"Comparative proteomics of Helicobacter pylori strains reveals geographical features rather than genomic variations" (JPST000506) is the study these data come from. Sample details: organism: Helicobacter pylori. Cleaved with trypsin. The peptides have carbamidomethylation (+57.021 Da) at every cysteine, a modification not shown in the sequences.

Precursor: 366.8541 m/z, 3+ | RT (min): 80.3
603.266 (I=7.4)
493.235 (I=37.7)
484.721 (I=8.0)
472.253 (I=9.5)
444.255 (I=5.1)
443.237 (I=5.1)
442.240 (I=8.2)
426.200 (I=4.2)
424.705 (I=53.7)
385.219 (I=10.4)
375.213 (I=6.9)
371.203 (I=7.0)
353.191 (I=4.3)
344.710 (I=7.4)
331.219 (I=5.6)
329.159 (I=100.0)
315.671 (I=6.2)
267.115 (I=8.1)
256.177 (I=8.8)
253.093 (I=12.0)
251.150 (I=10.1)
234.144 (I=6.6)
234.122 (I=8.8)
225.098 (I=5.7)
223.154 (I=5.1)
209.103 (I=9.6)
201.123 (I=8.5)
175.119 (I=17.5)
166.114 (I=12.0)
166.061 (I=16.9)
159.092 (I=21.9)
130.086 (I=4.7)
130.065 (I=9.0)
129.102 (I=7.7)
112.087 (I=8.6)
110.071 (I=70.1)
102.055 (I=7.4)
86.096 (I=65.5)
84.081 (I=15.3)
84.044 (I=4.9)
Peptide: IHDLCERR
How sure: very likely, 90%
Monoisotopic mass: 1097.5400 Da; Intensity explained: 69%; Backbone bonds with an ion: 4 of 7; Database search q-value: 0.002; Residues whose order the peaks leave open: D3-E6
Peak annotations:
603.266 (I=7.4) "y4-NH3"
493.235 (I=37.7) "y7++"
484.721 (I=8.0) "y7-NH3++"
472.253 (I=9.5) "unassigned"
444.255 (I=5.1) "unassigned"
443.237 (I=5.1) "y3-NH3"
442.240 (I=8.2) "unassigned"
426.200 (I=4.2) "unassigned"
424.705 (I=53.7) "y6++"
385.219 (I=10.4) "unassigned"
375.213 (I=6.9) "unassigned"
371.203 (I=7.0) "unassigned"
353.191 (I=4.3) "unassigned"
344.710 (I=7.4) "unassigned"
331.219 (I=5.6) "y2"
329.159 (I=100.0) "y7+++"
315.671 (I=6.2) "unassigned"
267.115 (I=8.1) "unassigned"
256.177 (I=8.8) "unassigned"
253.093 (I=12.0) "int HD"
251.150 (I=10.1) "b2"
234.144 (I=6.6) "unassigned"
234.122 (I=8.8) "unassigned"
225.098 (I=5.7) "int HD-CO"
223.154 (I=5.1) "a2"
209.103 (I=9.6) "unassigned"
201.123 (I=8.5) "unassigned"
175.119 (I=17.5) "y1"
166.114 (I=12.0) "y2++"
166.061 (I=16.9) "unassigned"
159.092 (I=21.9) "unassigned"
130.086 (I=4.7) "unassigned"
130.065 (I=9.0) "unassigned"
129.102 (I=7.7) "unassigned"
112.087 (I=8.6) "imm R-NH3"
110.071 (I=70.1) "imm H"
102.055 (I=7.4) "imm E"
86.096 (I=65.5) "imm L/I"
84.081 (I=15.3) "unassigned"
84.044 (I=4.9) "imm E-H2O"